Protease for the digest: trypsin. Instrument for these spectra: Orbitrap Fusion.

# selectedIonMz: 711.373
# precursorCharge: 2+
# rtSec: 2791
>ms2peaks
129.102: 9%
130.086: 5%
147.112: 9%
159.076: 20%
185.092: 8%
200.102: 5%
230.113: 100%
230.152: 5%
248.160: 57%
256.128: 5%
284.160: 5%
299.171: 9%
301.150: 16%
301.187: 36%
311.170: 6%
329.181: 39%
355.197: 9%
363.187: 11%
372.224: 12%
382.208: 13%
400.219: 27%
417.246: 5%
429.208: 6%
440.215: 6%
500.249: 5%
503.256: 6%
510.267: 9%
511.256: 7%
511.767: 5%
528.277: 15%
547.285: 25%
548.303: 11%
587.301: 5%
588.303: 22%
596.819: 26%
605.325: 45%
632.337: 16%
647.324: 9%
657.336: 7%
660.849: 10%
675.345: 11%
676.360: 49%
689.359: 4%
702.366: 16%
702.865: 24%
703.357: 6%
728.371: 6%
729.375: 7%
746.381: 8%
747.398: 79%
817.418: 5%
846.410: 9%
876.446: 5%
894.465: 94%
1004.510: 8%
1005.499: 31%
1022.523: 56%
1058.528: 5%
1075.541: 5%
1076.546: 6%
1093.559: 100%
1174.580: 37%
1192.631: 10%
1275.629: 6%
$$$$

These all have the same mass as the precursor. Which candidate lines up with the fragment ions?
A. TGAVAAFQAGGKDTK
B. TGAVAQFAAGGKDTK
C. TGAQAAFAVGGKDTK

Choose B, TGAVAQFAAGGKDTK. Series b and y, matched ions: 22 for A, 26 for B and 17 for C.

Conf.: almost certain
Peaks accounted for:
- 230.11: b3
- 1093.56: y11
- 894.47: y9
- 747.40: y8
- 248.16: y2
- 1022.52: y10
- 676.36: y7
- 605.33: y6
- 329.18: b4
- 1174.58: b13
- 301.19: a4
- 1005.50: y10-NH3
- 400.22: b5
- 596.82: y12 2+
- 547.29: y11 2+
- 702.87: precursor-NH3 2+
- 588.30: y6-NH3
- 159.08: b2
- 632.34: y13 2+
- 301.15: GKD internal
- 702.37: precursor-H2O 2+
- 528.28: b6
- 382.21: b5-H2O
- 372.22: a5
- 363.19: y3
- 548.30: y5
- 675.35: b7
- 660.85: y14 2+
- 1192.63: y12
- 299.17: VAQ internal
- 147.11: y1
- 129.10: y1-H2O
- 510.27: b6-H2O
- 1004.51: y10-H2O
- 746.38: b8
- 657.34: b7-H2O
- 311.17: b4-H2O
- 728.37: b8-H2O
- 1275.63: b14
- 503.26: y10-NH3 2+
- 1076.55: y11-H2O isotope
- 817.42: b9
- 230.15: y2-H2O
- 1075.54: y11-H2O
- 511.77: y10 2+
- 130.09: y1-NH3
- 200.10: AQ internal